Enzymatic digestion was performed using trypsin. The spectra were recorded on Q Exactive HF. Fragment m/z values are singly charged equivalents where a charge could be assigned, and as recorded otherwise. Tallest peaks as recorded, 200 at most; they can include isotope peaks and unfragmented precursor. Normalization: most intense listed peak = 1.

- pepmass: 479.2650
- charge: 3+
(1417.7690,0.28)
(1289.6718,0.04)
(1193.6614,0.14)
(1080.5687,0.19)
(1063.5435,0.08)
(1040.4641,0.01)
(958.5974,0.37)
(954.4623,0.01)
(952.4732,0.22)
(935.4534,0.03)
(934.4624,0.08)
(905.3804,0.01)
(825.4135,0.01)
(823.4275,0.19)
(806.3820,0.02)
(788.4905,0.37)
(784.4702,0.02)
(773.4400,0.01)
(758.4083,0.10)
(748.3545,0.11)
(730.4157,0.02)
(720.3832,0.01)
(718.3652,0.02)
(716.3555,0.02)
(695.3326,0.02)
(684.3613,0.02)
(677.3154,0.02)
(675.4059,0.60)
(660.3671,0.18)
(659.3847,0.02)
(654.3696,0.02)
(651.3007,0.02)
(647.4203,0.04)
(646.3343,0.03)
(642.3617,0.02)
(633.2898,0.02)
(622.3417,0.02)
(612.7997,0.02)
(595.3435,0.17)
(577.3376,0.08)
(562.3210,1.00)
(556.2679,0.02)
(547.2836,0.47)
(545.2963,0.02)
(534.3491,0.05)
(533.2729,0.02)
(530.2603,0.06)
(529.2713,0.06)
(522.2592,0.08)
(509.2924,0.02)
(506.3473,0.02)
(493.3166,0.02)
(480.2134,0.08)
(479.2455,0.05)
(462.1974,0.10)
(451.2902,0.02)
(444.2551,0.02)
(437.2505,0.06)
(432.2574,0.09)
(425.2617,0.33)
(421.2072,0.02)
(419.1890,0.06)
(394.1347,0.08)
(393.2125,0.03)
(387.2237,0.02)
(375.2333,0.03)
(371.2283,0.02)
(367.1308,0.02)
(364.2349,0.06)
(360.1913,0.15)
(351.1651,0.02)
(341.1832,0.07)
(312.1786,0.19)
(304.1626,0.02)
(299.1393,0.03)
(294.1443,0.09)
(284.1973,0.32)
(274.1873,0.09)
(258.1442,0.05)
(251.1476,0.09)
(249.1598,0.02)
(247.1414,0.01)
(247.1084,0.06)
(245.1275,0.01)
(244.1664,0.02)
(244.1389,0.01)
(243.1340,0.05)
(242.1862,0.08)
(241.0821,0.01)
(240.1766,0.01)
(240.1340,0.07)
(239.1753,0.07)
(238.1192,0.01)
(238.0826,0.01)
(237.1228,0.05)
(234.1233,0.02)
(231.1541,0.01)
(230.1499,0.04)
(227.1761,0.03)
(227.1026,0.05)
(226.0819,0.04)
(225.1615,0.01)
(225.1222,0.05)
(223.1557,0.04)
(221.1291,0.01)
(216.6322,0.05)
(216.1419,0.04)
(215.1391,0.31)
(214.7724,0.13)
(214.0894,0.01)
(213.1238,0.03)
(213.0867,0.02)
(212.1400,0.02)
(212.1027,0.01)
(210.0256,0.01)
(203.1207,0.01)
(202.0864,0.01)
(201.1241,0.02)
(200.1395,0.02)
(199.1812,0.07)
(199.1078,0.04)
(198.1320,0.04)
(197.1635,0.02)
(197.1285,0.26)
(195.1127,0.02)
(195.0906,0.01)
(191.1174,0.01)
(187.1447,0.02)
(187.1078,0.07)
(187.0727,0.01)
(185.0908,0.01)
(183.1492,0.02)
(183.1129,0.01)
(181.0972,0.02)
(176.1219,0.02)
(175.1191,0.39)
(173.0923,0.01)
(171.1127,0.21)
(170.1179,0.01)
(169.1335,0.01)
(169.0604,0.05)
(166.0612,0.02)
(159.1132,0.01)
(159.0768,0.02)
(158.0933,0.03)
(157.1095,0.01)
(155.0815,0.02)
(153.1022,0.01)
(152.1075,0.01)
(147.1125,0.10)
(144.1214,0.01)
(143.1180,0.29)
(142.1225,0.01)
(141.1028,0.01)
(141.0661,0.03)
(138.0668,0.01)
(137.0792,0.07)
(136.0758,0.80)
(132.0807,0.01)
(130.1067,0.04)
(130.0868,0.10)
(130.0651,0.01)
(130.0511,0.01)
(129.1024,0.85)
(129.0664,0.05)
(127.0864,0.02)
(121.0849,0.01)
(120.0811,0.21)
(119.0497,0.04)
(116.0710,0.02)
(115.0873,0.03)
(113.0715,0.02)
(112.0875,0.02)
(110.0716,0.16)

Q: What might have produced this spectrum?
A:
#1 ELLKEYIDREK (near certain)

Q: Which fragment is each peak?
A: 112.0875 = immonium R-NH3, 129.1024 = y(1)-H2O, 130.0868 = y(1)-NH3, 136.0758 = immonium Y, 137.0792 = immonium Y M+1, 147.1125 = y(1), 215.1391 = a(2), 216.1419 = a(2) M+1, 216.6322 = y(3)++, 225.1222 = b(2)-H2O, 243.1340 = b(2), 244.1389 = b(2) M+1, 258.1442 = y(2)-H2O, 371.2283 = int LKE, 421.2072 = int KEY, 432.2574 = y(3), 529.2713 = y(4)-H2O, 530.2603 = y(4)-NH3, 547.2836 = y(4), 595.3435 = b(5)-H2O, 642.3617 = y(5)-H2O, 660.3671 = y(5), 758.4083 = b(6)-H2O, 823.4275 = y(6), 934.4624 = y(7)-H2O, 935.4534 = y(7)-NH3, 952.4732 = y(7), 1063.5435 = y(8)-NH3, 1080.5687 = y(8), 1193.6614 = y(9), 1289.6718 = b(10)

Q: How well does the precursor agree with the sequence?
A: Theoretical m/z 479.2646; mass error +0.9 ppm.

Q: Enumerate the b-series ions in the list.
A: b2 and b10.